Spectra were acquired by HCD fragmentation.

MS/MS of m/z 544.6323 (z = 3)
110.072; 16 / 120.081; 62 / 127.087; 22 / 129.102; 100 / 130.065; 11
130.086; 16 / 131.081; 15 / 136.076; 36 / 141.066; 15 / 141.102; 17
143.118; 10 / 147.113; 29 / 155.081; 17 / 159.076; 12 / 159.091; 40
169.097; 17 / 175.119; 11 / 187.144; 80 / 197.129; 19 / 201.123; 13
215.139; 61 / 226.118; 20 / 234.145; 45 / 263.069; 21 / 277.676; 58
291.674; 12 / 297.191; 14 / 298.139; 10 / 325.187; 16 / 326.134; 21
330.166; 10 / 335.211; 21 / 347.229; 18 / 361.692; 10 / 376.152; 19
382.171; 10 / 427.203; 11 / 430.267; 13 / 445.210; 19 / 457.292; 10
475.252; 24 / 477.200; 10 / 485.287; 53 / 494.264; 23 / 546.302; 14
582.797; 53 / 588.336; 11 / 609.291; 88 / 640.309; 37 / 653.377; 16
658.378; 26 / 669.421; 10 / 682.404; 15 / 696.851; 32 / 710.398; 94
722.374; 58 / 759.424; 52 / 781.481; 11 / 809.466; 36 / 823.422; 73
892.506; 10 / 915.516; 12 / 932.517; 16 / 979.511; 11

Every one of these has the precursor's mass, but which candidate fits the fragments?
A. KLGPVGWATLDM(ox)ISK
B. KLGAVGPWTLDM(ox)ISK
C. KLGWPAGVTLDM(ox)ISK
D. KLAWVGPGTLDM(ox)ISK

Answer: C (KLGWPAGVTLDM(ox)ISK). Matching b and y ions: 9 for A, 9 for B, 14 for C and 9 for D.

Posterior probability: 99%
Peaks accounted for: {"129.10": "y1-H2O", "130.09": "y1-NH3", "141.10": "b3-H2O²⁺", "147.11": "y1", "159.09": "imm(W)", "226.12": "internal PAG", "234.15": "y2", "291.67": "b5²⁺", "325.19": "internal PAGV", "330.17": "internal TLD", "347.23": "y3", "361.69": "y6²⁺", "376.15": "internal LDM(ox)", "430.27": "y4-CH4SO", "457.29": "a4", "477.20": "internal TLDM(ox)", "485.29": "b4", "494.26": "y4", "609.29": "y5", "653.38": "b6", "658.38": "y6-CH4SO", "682.40": "a7", "710.40": "b7", "722.37": "y6", "759.42": "y7-CH4SO", "809.47": "b8", "823.42": "y7", "892.51": "b9-H2O", "915.52": "y9-CH4SO", "979.51": "y9"}